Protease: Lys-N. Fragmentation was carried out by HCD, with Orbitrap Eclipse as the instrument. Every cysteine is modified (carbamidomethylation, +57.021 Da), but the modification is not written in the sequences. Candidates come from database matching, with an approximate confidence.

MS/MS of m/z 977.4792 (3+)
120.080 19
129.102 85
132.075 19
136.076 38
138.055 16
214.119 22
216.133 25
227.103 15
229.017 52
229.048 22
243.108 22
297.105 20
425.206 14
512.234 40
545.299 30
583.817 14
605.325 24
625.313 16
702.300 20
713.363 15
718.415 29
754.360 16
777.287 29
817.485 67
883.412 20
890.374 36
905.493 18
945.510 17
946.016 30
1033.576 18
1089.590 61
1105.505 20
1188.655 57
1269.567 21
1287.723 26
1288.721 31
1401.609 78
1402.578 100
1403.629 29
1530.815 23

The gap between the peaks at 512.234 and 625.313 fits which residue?
The spacing comes out at 113.079. That corresponds to leucine or isoleucine (L/I), residue mass 113.084.

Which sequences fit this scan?
KYAELLVSQGVVNQPEYEEEISKYD (0.99)

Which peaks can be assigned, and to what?
imm. Y (136.076), internal-VN (214.119), internal-SK (216.133), internal-PE (227.103), internal-NQ (243.108), y2+ (297.105), y3+ (425.206), y4+ (512.234), b10++ (545.299), b5+ (605.325), y5+ (625.313), b6+ (718.415), y6+ (754.360), internal-PEYEEE (777.287), b7+ (817.485), y7+ (883.412), b10+ (1089.590), b11+ (1188.655), b12+ (1287.723), b12+ isotope (1288.721), y11+ (1401.609)

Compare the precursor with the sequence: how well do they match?
Theoretical m/z = 977.4817, thus error = -2.6 ppm.

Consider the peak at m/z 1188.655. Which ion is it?
m/z: 1188.655 | Ion: b11+ | Description: the first 11 residues (KYAELLVSQGV), charge 1+